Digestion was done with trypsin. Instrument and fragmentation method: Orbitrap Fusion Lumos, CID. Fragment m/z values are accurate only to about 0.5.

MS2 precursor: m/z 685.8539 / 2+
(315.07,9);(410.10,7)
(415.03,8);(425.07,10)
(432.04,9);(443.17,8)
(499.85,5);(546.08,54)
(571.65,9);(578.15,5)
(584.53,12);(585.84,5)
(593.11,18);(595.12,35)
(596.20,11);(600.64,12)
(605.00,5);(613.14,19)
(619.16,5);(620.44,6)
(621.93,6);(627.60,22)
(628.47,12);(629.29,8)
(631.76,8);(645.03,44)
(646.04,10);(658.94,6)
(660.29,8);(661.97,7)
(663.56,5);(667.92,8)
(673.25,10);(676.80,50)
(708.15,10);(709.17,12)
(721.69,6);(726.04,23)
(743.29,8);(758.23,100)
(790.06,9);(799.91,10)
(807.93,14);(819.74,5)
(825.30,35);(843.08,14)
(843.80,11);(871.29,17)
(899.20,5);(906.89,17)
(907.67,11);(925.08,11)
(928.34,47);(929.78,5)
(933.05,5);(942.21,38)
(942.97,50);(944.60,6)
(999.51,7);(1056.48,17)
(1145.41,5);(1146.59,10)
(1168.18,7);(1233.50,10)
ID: GQEGAGILVNNNGK (prob. 99%)
Mods: none
Precursor error: -1.3 ppm
Explained intensity: 54%
Bond coverage: 9 of 13
Precursor neutral mass: 1369.693 Da
Assigned peaks: b3 at 315.07 | a5 or y4-NH3 at 415.03 | b5-H2O at 425.07 | y4 at 432.04 | b5 at 443.17 | y5 at 546.08 | y12++ at 593.11 | b7-H2O at 595.12 | b7-H2O iso1 at 596.20 | b7 at 613.14 | y6 at 645.03 | y6 iso1 at 646.04 | p-H2O++ at 676.80 | b8-H2O at 708.15 | b8-NH3 at 709.17 | y7 at 758.23 | b9 at 825.30 | y8 at 871.29 | y9 at 928.34 | y10 at 999.51 | y11 at 1056.48